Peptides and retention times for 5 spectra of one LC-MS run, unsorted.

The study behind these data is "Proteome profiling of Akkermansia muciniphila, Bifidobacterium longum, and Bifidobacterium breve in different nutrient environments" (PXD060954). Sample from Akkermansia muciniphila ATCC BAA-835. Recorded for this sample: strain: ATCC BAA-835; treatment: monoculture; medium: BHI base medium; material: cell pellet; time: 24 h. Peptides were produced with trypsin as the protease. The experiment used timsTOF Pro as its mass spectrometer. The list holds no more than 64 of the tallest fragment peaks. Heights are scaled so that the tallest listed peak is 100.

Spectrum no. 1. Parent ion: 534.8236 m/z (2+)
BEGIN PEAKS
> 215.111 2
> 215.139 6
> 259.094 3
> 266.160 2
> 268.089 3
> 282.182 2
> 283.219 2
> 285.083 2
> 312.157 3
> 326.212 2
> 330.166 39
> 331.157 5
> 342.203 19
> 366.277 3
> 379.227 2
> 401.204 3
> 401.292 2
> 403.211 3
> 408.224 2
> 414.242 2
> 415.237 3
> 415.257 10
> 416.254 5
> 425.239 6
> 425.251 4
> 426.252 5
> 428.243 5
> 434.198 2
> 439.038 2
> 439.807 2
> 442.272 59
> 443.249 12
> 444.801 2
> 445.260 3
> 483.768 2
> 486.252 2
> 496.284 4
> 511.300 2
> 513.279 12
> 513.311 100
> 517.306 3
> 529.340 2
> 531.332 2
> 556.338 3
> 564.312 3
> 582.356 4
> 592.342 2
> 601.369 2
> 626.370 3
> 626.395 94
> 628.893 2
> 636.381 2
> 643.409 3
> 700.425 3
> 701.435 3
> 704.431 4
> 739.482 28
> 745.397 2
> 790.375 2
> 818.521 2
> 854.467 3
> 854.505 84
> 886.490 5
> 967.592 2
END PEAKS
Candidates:
1) TLDLIAPIGR, probability 0.99
What each peak is: 513.311 is y5, 626.395 is y6, 854.505 is y8, 442.272 is y4, 330.166 is b3, 739.482 is y7, 342.203 is LDL internal, 443.249 is b4, 415.257 is a4, 425.239 is b4-H2O, 215.139 is b2, 496.284 is y5-NH3, 425.251 is y4-NH3, 312.157 is b3-H2O, 556.338 is b5, 282.182 is IAP internal, 215.111 is y2-NH3, 967.592 is y9
Elution time: 20.4 minutes

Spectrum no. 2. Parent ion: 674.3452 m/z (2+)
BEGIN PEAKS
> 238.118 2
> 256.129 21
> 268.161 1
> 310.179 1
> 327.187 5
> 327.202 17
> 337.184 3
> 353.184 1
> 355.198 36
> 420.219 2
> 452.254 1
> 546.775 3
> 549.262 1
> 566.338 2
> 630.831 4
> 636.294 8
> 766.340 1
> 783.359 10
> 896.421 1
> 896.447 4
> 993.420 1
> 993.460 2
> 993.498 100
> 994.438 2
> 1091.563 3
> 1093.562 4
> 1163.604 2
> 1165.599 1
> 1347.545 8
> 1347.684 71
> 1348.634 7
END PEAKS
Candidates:
1) SPAVPLFSESTGR, probability 0.99
What each peak is: 993.498 is y9, 1347.684 is parent, 355.198 is b4, 256.129 is b3, 327.202 is a4, 783.359 is y7, 636.294 is y6, 896.447 is y8, 630.831 is y12²⁺, 337.184 is b4-H2O, 420.219 is y4, 1163.604 is y11, 238.118 is b3-H2O, 766.340 is y7-NH3, 549.262 is y5, 452.254 is b5
Elution time: 17.7 minutes

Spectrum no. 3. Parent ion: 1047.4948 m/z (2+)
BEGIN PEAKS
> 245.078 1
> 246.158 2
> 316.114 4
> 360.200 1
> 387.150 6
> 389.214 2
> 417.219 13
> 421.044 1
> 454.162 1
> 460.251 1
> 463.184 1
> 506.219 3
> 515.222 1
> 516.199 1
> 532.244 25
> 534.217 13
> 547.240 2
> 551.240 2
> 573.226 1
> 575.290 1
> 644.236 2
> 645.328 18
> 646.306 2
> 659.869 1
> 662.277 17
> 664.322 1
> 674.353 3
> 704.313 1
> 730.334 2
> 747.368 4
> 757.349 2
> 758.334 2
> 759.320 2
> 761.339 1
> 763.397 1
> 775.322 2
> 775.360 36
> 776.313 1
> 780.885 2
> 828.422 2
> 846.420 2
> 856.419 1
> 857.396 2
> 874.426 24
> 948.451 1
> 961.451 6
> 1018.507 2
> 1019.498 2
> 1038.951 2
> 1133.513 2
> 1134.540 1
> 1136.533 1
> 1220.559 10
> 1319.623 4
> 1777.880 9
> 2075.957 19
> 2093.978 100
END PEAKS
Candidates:
1) AEDAFQLVSDELMLDGNAR, probability 0.99
What each peak is: 2093.978 is parent, 775.360 is b7, 532.244 is y5, 874.426 is b8, 645.328 is y6, 662.277 is b6, 417.219 is y4, 534.217 is b5, 1220.559 is y11, 961.451 is b9, 387.150 is b4, 747.368 is a7, 1319.623 is y12, 316.114 is b3, 506.219 is a5, 246.158 is y2, 758.334 is b7-NH3, 857.396 is b8-NH3, 1133.513 is y10, 757.349 is b7-H2O, 780.885 is y14²⁺, 1018.507 is y9, 516.199 is b5-H2O, 360.200 is y3, 515.222 is y5-NH3, 463.184 is EDAF internal, 856.419 is b8-H2O, 460.251 is AFQL internal, 245.078 is ED internal
Elution time: 25.1 minutes

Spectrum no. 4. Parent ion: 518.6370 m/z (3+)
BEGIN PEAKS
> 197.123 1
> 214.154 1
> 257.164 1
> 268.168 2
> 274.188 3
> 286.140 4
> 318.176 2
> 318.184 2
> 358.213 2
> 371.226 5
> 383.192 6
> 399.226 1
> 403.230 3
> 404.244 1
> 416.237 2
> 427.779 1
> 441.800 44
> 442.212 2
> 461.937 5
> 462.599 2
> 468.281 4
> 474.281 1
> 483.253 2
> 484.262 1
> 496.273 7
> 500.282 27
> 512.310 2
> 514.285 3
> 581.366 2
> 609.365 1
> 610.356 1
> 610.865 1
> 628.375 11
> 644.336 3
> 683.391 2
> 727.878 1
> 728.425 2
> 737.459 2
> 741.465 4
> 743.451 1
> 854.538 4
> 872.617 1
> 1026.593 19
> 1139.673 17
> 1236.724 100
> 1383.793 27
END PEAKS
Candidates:
1) AVFPLGDLLKPEVR, probability 0.99
What each peak is: 1236.724 is y11, 500.282 is y4, 1383.793 is y12, 1026.593 is y9, 1139.673 is y10, 628.375 is y5, 496.273 is PLGDL internal, 383.192 is PLGD internal, 461.937 is y12³⁺, 741.465 is y6, 854.538 is y7, 286.140 is LGD internal, 468.281 is LKPE internal, 274.188 is y2, 403.230 is y3, 358.213 is FPL internal, 318.184 is b3, 683.391 is y12-H2O²⁺, 483.253 is y4-NH3, 399.226 is LGDL internal, 257.164 is y2-NH3, 427.779 is y7²⁺, 610.356 is y5-H2O
Elution time: 23.3 minutes

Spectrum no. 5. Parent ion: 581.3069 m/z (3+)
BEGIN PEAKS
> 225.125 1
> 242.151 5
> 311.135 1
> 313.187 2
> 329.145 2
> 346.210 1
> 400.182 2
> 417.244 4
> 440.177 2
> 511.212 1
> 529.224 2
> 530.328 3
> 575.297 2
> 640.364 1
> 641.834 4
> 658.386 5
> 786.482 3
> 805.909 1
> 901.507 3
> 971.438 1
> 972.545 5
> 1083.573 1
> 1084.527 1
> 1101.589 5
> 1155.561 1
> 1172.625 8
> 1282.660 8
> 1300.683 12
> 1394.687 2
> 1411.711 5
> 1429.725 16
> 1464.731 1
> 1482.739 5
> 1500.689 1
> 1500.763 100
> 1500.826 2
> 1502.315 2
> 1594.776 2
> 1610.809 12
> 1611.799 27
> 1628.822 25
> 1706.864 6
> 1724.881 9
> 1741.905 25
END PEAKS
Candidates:
1) LQAEQAEADKQIAQAK, probability 0.99
What each peak is: 1500.763 is y14, 1611.799 is y15-NH3, 1741.905 is parent, 1628.822 is y15, 1429.725 is y13, 1610.809 is y15-H2O, 1300.683 is y12, 1172.625 is y11, 242.151 is b2, 1101.589 is y10, 1411.711 is y13-H2O, 972.545 is y9, 658.386 is y6, 417.244 is y4, 641.834 is y12-H2O²⁺, 530.328 is y5, 901.507 is y8, 786.482 is y7, 329.145 is QAE internal, 313.187 is b3, 575.297 is parent-H2O³⁺, 400.182 is AEQA internal, 1084.527 is b10, 805.909 is y15-H2O²⁺, 346.210 is y3, 1083.573 is y10-H2O, 311.135 is QAE-H2O internal, 225.125 is b2-NH3
Elution time: 9.4 minutes